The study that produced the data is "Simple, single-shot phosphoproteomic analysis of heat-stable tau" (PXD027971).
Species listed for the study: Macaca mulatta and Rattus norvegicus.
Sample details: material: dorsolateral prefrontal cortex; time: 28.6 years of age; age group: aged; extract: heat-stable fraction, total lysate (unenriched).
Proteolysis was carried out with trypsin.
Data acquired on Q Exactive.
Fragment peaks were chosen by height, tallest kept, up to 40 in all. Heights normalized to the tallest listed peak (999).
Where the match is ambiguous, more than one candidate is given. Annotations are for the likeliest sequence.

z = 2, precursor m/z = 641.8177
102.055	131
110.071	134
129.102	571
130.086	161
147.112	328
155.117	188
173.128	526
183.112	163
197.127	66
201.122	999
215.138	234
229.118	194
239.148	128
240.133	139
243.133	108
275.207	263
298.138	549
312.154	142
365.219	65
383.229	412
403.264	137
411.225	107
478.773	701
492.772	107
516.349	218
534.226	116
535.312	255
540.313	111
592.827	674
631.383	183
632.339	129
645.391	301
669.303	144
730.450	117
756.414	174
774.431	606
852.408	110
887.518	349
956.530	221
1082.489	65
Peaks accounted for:
m/z 201.12: b2
m/z 129.10: y1-H2O
m/z 173.13: a2
m/z 147.11: y1
m/z 183.11: b2-H2O
m/z 130.09: y1-NH3
m/z 312.15: b3-H2O
m/z 102.06: imm E
m/z 852.41: y8
m/z 1082.49: y10
Sequence: SIETSVDMSVSK
Probability correct: 40%
Could also be: none
Neutral mass: 1281.621 Da